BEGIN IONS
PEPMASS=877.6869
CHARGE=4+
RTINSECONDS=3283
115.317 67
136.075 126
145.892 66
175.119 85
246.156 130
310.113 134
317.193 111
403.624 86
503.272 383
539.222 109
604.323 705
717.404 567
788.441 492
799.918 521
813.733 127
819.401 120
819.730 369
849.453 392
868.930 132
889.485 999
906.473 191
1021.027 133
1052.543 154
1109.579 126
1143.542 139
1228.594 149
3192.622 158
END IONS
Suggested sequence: DGHTQVVALLVAHGAEVNTQDENGYTALTWAAR (confidence 0.99)
PTMs: none
Bond coverage: 16 of 32
Protein: Ankyrin repeat, SAM and basic leucine zipper domain-containing protein 1 (ASZ1, Q8WWH4)
Observed mass: 3506.718 Da
Peak identities: 889.485 = y8; 604.323 = y5; 717.404 = y6; 799.918 = b16^2; 788.441 = y7; 849.453 = b17^2; 503.272 = y4; 906.473 = b18^2; 1228.594 = b24^2; 310.113 = b3; 1021.027 = b20^2; 246.156 = y2; 1109.579 = y10; 136.075 = imm. Y; 819.401 = b24^3; 317.193 = y3; 539.222 = b5; 175.119 = y1

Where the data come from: Origin (species): Homo sapiens. The peptides come from proteins digested with trypsin. Fragmentation | HCD.